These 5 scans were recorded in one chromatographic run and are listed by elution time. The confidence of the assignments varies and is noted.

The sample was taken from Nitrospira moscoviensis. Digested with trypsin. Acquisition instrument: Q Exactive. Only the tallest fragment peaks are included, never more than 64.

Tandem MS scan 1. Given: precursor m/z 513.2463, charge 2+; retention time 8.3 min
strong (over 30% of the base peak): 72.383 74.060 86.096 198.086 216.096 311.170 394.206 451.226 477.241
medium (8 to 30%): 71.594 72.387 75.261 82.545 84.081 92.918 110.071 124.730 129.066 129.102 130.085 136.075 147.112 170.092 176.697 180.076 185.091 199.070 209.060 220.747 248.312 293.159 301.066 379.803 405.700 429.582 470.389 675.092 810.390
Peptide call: no confident match

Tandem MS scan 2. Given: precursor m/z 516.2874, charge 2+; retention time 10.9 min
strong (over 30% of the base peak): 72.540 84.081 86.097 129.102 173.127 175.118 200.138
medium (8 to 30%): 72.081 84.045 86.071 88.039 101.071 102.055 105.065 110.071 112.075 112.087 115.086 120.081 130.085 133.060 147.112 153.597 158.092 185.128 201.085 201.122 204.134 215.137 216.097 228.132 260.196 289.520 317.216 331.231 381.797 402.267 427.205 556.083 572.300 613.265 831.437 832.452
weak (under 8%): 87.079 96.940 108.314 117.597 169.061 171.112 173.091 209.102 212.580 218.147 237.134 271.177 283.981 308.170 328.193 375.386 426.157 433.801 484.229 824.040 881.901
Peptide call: KAQELDSIK (prob. 0.35)
Ions assigned: y1 = 147.112, y2 = 260.196, b2 = 200.138, b3 = 328.193, y1-H2O = 129.102, y1-NH3 = 130.085, immonium E-H2O = 84.045, immonium K-NH3 = 84.081, immonium L/I = 86.097, immonium D = 88.039, immonium Q = 101.071, immonium E = 102.055

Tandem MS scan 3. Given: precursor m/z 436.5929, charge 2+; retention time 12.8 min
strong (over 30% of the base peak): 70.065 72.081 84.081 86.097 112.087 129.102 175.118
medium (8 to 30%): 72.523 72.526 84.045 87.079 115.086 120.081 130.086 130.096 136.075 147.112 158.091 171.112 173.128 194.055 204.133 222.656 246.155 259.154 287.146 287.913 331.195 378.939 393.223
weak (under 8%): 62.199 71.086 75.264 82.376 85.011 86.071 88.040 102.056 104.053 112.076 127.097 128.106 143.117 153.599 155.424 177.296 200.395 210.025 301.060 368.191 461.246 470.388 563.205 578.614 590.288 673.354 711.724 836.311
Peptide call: no peptide assigned

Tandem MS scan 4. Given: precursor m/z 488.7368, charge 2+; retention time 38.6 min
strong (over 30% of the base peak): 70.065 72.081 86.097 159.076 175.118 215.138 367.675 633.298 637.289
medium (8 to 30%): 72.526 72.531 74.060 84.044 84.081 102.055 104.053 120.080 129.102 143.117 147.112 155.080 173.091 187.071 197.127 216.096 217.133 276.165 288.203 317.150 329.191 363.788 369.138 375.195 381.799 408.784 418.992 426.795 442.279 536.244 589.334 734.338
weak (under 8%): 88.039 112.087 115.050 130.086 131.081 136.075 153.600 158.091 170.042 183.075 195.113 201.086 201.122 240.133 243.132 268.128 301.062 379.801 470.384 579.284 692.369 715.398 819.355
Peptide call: EIPFDAER (prob. 0.40)
Ions assigned: y1 = 175.118, y3 = 375.195, y5 = 637.289, y6 = 734.338, y6^2 = 367.675, b2 = 243.132, y1-NH3 = 158.091, a1 = 102.055, a2 = 215.138, internal-DA-CO = 159.076, internal-AE-CO = 173.091, internal-AE-H2O = 183.075, internal-DA = 187.071, internal-AE = 201.086, immonium P = 70.065, immonium E-H2O = 84.044, immonium L/I = 86.097, immonium D = 88.039, immonium R-NH3 = 112.087, immonium F = 120.080

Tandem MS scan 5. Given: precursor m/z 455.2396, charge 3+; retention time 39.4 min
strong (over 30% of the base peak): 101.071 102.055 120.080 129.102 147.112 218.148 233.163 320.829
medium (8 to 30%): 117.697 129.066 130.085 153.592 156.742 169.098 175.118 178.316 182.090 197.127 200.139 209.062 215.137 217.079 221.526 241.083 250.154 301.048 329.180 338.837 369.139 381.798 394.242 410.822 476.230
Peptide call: no confident match